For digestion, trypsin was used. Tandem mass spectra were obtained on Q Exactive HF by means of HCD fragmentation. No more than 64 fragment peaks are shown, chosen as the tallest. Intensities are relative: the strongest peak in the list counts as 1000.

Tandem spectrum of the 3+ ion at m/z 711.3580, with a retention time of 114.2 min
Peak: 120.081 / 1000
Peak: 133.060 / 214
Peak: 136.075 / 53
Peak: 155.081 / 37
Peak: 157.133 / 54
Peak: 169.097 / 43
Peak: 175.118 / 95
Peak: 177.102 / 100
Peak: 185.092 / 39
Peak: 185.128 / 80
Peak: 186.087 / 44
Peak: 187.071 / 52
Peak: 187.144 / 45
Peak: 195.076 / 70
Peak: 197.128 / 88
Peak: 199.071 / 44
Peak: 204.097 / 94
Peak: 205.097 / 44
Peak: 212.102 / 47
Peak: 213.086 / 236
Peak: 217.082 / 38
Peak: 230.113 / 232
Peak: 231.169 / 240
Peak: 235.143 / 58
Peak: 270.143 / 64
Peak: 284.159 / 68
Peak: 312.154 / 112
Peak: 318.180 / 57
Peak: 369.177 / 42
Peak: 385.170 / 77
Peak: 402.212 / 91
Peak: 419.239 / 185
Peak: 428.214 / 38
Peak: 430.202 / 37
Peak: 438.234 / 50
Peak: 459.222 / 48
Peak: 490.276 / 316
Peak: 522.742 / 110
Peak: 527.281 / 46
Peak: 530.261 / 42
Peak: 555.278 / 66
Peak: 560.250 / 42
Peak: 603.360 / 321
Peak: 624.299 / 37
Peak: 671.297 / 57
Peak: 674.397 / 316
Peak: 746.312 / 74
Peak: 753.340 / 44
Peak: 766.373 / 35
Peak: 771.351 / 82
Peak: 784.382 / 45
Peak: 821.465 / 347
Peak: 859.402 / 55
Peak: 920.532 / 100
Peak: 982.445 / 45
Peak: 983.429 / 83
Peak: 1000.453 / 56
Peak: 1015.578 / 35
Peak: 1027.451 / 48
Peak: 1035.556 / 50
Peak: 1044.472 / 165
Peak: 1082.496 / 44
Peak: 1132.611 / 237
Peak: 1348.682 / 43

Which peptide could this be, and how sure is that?
TQPATDGLSEPDVFAIAPFR, probability 0.99

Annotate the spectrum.
120.081: imm F, 821.465: y7, 603.360: y5, 674.397: y6, 490.276: y4, 1132.611: y10, 213.086: b2-NH3, 230.113: b2, 419.239: y3, 312.154: int(PDV), 920.532: y8, 175.118: y1, 402.212: y3-NH3, 983.429: b10-NH3, 185.128: int(AI), 385.170: int(PATD), 555.278: int(PATDGL), 270.143: int(PAT), 671.297: b7, 318.180: int(VFA), 1000.453: b10, 157.133: int(AI-CO), 1035.556: y9, 459.222: int(PDVF), 212.102: b2-H2O, 784.382: b8, 982.445: b10-H2O, 199.071: int(TD-H2O), 169.097: int(PA), 1348.682: y12, 530.261: int(PDVFA), 217.082: int(TD), 766.373: b8-H2O

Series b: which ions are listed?
b2, b7, b8 and b10.

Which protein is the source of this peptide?
Uncharacterized protein FLJ45252 (Q6ZSR9), residues 112 to 131.

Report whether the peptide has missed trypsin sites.
Zero missed sites.